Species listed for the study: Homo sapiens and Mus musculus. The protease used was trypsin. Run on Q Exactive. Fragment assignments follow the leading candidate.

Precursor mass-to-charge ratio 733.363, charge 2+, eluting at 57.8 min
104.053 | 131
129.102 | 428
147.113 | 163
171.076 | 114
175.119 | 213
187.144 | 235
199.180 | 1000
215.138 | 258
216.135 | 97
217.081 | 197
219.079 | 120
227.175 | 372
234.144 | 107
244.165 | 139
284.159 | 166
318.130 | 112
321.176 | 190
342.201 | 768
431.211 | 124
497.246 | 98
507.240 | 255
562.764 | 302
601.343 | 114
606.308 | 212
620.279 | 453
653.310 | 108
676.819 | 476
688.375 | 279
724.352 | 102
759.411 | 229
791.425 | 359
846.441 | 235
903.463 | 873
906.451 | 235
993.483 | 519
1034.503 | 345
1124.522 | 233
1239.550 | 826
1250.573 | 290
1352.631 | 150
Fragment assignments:
104.053 → imm M
129.102 → y1-H2O
147.113 → y1
199.180 → a2
216.135 → y2-H2O
217.081 → int(ES)
219.079 → int(MS)
227.175 → b2
234.144 → y2
321.176 → y3
342.201 → b3
497.246 → y10²⁺
507.240 → y5
562.764 → y11²⁺
606.308 → y6
620.279 → y12²⁺
676.819 → y13²⁺
724.352 → p-H2O²⁺
791.425 → y8
906.451 → y9
993.483 → y10
1124.522 → y11
1239.550 → y12
1352.631 → y13
Best match: ILDMSDGKVGESSK (prob. 99%)
Molecular formula: C60H104N16O24S; Theoretical neutral mass: 1464.7130 Da; Matched intensity: 67%; Bonds covered: 11 of 13; Protein: Centrosome-associated protein 350 (CEP350, Q5VT06); Protein positions: 2241-2254; Taxon: Homo sapiens; Residues the ladder does not order: G7-K8, G10-E11
Apparently also in the isolation window: ITSEMGSASQANIR, charge 2, m/z 732.86; its peaks: y1 175.119, b2 215.138, b4 431.211, y5 601.343, y6 688.375, y7 759.411, y8 846.441, y9 903.463, y10 1034.503, y12 1250.573